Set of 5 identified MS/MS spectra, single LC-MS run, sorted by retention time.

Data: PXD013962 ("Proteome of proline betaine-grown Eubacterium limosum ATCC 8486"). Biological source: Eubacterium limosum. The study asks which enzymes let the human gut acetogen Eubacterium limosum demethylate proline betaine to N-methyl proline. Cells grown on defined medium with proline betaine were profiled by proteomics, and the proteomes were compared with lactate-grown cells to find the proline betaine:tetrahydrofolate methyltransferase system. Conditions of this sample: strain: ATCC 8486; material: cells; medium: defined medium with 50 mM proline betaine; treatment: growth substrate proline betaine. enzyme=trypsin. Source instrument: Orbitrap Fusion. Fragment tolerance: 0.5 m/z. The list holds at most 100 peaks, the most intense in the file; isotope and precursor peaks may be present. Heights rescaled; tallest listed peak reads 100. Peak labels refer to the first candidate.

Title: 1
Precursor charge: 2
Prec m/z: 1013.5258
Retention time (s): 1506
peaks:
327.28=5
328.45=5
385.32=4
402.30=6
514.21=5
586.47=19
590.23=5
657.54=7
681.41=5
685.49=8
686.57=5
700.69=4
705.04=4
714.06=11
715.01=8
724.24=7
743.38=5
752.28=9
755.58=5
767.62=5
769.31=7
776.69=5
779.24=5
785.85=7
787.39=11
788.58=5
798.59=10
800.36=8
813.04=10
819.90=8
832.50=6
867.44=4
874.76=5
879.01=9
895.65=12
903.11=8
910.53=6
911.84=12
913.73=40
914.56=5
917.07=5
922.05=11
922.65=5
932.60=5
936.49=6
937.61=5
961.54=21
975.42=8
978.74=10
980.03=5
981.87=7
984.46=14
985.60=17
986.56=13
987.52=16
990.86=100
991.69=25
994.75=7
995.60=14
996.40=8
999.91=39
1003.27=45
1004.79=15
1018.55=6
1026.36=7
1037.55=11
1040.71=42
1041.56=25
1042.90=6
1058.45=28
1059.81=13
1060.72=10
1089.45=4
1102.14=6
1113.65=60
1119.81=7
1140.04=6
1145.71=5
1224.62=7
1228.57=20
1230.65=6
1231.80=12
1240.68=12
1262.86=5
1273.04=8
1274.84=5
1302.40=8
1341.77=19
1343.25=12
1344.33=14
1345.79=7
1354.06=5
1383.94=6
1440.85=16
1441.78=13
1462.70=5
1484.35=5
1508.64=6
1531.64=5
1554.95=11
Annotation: 787.39 is y(7) | 1113.65 is y(10) | 1228.57 is y(11) | 1341.77 is y(12) | 1440.85 is y(13) | 586.47 is b(6) | 685.49 is b(7) | 798.59 is b(8) | 913.73 is b(9) | 895.65 is b(9)-H2O | 657.54 is a(7) | 1004.79 is precursor-H2O^2+ | 788.58 is y(7) 13C | 914.56 is b(9) 13C | 1441.78 is y(13) 13C
Suggested sequence: KATATIVIDPNDEPAVTDR
Est. probability: 90%
Close rivals: none in contention
Calculated monoisotopic mass: 2025.0378 Da
Source protein: Cytosol non-specific dipeptidase (B2M23_13870, A0AAC9QVV1)

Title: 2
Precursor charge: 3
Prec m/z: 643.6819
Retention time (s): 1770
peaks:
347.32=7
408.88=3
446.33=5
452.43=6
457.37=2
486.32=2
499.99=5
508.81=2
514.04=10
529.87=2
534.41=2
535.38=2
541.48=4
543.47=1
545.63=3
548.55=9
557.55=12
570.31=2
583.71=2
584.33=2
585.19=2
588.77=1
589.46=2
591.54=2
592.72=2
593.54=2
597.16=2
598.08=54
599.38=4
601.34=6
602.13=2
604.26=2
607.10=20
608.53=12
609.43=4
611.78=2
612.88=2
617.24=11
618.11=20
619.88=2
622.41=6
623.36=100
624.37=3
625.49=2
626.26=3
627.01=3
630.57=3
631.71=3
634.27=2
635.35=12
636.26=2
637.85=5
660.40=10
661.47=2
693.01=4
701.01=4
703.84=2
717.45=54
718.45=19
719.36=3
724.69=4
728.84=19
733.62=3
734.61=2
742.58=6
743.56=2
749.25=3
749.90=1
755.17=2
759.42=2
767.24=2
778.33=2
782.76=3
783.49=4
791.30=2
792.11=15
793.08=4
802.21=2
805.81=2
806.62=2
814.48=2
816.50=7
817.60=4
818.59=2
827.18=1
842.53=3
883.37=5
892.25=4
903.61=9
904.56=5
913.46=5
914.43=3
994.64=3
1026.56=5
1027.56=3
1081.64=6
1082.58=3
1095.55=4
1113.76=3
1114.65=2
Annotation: 347.32 is y(3) | 446.33 is y(4) | 660.40 is y(6) | 717.45 is y(7) | 816.50 is y(8) | 903.61 is y(9) | 452.43 is y(9)^2+ | 508.81 is y(10)^2+ | 913.46 is b(8) | 1026.56 is b(9) | 514.04 is b(9)^2+ | 557.55 is b(10)^2+ | 635.35 is b(12)^2+ | 792.11 is b(15)^2+ | 842.53 is b(16)^2+ | 548.55 is b(10)-H2O^2+ | 598.08 is b(11)-H2O^2+ | 607.10 is b(11)^2+ or y(12)-H2O^2+ | 661.47 is y(6) 13C | 718.45 is y(7) 13C | 817.60 is y(8) 13C | 904.56 is y(9) 13C | 914.43 is b(8) 13C | 1027.56 is b(9) 13C
Suggested sequence: YISHPTDVLSVGDVVTVK
Est. probability: 99%
Close rivals: none in contention
Calculated monoisotopic mass: 1928.0255 Da

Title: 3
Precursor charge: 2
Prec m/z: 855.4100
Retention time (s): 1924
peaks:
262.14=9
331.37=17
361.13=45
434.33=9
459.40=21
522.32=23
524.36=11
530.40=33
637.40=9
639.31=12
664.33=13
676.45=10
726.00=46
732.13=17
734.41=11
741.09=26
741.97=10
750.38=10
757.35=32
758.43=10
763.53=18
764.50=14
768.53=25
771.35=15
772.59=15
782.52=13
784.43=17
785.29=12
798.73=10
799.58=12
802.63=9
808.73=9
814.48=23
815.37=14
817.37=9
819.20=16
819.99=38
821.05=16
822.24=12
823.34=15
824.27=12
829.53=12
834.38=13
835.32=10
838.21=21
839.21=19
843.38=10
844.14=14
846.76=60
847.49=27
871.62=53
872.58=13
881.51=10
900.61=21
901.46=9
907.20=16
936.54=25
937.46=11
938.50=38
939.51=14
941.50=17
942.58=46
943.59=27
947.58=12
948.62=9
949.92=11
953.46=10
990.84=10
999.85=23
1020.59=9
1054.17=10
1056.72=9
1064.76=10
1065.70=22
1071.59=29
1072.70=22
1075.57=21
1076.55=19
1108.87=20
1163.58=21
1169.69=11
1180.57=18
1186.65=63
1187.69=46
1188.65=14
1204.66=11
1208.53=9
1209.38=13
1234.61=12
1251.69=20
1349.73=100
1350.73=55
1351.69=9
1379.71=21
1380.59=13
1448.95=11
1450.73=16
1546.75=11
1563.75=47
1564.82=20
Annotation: 331.37 is y(3) | 459.40 is y(4) | 530.40 is y(5) | 757.35 is y(7) | 871.62 is y(8) | 942.58 is y(9) | 1071.59 is y(10) | 1186.65 is y(11) | 1349.73 is y(12) | 262.14 is b(2) | 361.13 is b(3) | 524.36 is b(4) | 639.31 is b(5) | 953.46 is b(8) | 1180.57 is b(10) | 1251.69 is b(11) | 1379.71 is b(12) | 1450.73 is b(13) | 1563.75 is b(14) | 750.38 is b(6)-H2O | 1546.75 is b(14)-NH3 | 846.76 is precursor-H2O^2+ | 758.43 is y(7) 13C | 872.58 is y(8) 13C | 943.59 is y(9) 13C | 1072.70 is y(10) 13C | 1187.69 is y(11) 13C | 1350.73 is y(12) 13C | 1380.59 is b(12) 13C | 1564.82 is b(14) 13C
Suggested sequence: M(ox)NVYDEANNLAQALK
Est. probability: 99%
Close rivals: none in contention
Calculated monoisotopic mass: 1708.8090 Da

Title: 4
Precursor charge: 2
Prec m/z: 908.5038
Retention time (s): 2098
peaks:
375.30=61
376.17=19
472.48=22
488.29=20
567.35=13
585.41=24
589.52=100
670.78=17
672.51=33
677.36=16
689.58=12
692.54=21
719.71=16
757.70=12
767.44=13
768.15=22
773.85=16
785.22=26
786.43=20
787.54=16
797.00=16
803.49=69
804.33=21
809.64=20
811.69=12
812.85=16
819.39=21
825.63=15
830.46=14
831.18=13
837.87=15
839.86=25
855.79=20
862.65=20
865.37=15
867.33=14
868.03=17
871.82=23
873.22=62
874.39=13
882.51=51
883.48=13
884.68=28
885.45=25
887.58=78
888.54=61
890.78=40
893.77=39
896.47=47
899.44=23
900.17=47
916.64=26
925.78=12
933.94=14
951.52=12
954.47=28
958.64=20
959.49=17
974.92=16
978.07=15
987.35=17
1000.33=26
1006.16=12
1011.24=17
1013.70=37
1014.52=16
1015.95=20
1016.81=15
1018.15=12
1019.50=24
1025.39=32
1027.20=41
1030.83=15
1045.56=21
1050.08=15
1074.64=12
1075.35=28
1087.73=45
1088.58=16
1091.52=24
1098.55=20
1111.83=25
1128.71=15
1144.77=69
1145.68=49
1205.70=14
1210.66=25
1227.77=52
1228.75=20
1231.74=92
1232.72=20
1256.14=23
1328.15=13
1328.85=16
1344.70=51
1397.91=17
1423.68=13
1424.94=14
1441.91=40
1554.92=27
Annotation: 375.30 is y(3) | 488.29 is y(4) | 589.52 is y(5) | 803.49 is y(7) | 916.64 is y(8) | 1030.83 is y(9) | 1087.73 is y(10) | 1144.77 is y(11) | 1231.74 is y(12) | 1344.70 is y(13) | 809.64 is y(15)^2+ | 472.48 is b(4) | 585.41 is b(5) | 672.51 is b(6) | 1013.70 is b(10) | 1128.71 is b(11) | 1227.77 is b(12) | 1328.85 is b(13) | 1441.91 is b(14) | 1554.92 is b(15) | 567.35 is b(5)-H2O | 882.51 is b(9)-H2O | 376.17 is y(3) 13C | 804.33 is y(7) 13C | 883.48 is b(9)-H2O 13C | 1014.52 is b(10) 13C | 1088.58 is y(10) 13C | 1145.68 is y(11) 13C | 1228.75 is b(12) 13C | 1232.72 is y(12) 13C
Suggested sequence: VVC(cam)LLSGGNIDVTILSR
Est. probability: 99%
Close rivals: none in contention
Calculated monoisotopic mass: 1814.9924 Da

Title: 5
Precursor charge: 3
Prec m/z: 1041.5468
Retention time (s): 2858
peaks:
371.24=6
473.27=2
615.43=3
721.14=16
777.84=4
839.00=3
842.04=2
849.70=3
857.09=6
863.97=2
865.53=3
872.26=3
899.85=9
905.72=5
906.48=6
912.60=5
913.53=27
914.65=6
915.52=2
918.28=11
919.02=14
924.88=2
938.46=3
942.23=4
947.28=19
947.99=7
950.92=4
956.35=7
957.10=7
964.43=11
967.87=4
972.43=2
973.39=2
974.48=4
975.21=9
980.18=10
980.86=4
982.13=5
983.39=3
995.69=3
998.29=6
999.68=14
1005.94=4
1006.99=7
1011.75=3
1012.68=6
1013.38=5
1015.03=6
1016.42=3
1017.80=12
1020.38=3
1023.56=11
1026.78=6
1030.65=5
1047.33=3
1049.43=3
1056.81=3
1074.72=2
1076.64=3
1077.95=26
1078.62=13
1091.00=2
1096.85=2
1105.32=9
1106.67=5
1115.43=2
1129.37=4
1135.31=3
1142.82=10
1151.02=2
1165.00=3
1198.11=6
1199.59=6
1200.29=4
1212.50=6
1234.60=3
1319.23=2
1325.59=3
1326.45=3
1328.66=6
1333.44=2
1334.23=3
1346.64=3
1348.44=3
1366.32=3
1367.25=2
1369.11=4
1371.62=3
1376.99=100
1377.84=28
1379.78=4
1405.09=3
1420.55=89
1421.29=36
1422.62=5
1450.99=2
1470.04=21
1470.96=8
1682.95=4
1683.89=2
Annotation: 473.27 is y(4) | 913.53 is y(8) | 899.85 is y(15)^2+ | 1012.68 is y(17)^2+ | 1142.82 is y(19)^2+ | 1376.99 is y(23)^2+ | 918.28 is y(23)^3+ | 1420.55 is y(24)^2+ | 1470.04 is y(25)^2+ | 980.18 is y(25)^3+ | 371.24 is b(4) | 1212.50 is b(11) | 1105.32 is b(19)^2+ | 721.14 is b(13)^2+ or y(12)^2+ | 947.28 is y(24)^3+ or y(16)-H2O^2+ | 914.65 is y(8) 13C
Suggested sequence: ALVSPEEIMEIIDEIREELPTELVQAR
Est. probability: 99%
Close rivals: none in contention
Calculated monoisotopic mass: 3121.6217 Da
Source protein: ATPase (B2M23_10095, A0AAC9QTZ6)